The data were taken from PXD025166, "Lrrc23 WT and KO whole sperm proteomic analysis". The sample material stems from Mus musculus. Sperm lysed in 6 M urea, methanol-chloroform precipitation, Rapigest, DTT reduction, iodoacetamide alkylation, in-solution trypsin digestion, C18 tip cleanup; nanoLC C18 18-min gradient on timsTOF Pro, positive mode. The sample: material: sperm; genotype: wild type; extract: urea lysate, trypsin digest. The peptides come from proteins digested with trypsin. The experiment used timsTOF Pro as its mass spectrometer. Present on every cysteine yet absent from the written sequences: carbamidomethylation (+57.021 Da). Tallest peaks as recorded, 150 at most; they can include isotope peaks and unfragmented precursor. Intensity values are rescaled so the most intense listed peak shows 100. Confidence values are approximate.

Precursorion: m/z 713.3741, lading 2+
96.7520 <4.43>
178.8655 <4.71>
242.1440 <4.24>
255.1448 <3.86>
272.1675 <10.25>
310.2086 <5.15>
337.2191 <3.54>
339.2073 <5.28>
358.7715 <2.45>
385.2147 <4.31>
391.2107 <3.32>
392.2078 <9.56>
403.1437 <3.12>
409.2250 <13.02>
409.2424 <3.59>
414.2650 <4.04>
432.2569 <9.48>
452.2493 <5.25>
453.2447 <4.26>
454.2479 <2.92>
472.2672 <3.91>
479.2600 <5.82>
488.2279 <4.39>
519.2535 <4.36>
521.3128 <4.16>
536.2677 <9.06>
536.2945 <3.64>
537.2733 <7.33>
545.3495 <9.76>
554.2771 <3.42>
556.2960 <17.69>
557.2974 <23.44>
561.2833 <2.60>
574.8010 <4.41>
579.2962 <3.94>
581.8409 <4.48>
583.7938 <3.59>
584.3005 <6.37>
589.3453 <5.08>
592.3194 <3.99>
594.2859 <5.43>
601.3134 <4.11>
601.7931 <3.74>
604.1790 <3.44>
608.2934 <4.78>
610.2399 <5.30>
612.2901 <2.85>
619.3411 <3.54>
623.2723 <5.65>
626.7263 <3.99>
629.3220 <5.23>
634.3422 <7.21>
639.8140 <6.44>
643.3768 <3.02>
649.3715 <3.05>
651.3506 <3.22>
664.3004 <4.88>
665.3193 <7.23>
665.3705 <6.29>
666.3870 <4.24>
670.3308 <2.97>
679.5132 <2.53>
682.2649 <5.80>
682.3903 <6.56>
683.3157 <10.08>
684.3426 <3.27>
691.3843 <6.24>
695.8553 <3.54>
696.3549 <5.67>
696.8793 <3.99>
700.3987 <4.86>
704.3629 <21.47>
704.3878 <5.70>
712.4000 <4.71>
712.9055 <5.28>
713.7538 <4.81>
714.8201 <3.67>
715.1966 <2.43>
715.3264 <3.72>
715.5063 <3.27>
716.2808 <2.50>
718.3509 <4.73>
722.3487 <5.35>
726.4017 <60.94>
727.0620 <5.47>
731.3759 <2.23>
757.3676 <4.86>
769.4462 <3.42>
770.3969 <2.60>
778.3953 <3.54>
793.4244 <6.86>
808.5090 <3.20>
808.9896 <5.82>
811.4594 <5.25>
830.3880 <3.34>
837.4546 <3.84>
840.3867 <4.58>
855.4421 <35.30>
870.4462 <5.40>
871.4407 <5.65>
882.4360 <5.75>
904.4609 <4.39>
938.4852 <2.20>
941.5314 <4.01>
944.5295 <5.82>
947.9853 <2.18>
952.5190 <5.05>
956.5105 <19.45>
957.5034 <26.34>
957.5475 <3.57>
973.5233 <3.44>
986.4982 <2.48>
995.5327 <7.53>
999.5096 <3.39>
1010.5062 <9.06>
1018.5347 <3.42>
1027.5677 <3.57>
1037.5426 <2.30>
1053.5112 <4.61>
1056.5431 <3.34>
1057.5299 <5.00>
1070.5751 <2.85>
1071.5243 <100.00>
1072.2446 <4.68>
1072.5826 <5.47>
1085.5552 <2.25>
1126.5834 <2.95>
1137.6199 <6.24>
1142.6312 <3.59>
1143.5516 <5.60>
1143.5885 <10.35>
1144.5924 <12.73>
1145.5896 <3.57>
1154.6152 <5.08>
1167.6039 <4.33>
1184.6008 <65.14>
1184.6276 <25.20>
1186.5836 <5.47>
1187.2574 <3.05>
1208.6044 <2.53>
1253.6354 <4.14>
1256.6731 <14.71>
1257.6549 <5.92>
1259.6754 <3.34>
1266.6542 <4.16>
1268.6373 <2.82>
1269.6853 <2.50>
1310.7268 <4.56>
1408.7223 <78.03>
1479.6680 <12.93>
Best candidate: QIIDTEGIFHPR (almost certain)
Mods: none | Precursor error: -5.3 ppm | Intensity explained: 37% | Cleavages seen: 9 of 11 | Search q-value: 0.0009 | From protein: Leucine-rich repeat-containing protein 23 (Lrrc23, O35125) | Peptide ends: one end was not made by the enzyme | Residues whose order the peaks leave open: Q1-I2, P11-R12
Peaks accounted for: y2 (272.1675), y3 (409.2250), y4 (556.2960), y6 (726.4017), y7 (855.4421), y8 (956.5105), y9 (1071.5243), y9(2+) (536.2677), y10 (1184.6008), b2 (242.1440), b7 (757.3676), b8 (870.4462), y2-NH3 (255.1448), y3-NH3 (392.2078), y8-H2O (938.4852), y9-H2O (1053.5112), y10-H2O(2+) (583.7938), y10-NH3(2+) (584.3005), b3-H2O (337.2191), b4-H2O (452.2493), b5-NH3 (554.2771), b6-NH3 (683.3157), b9-H2O (999.5096), parent-H2O(2+) (704.3629), int DTEG (403.1437)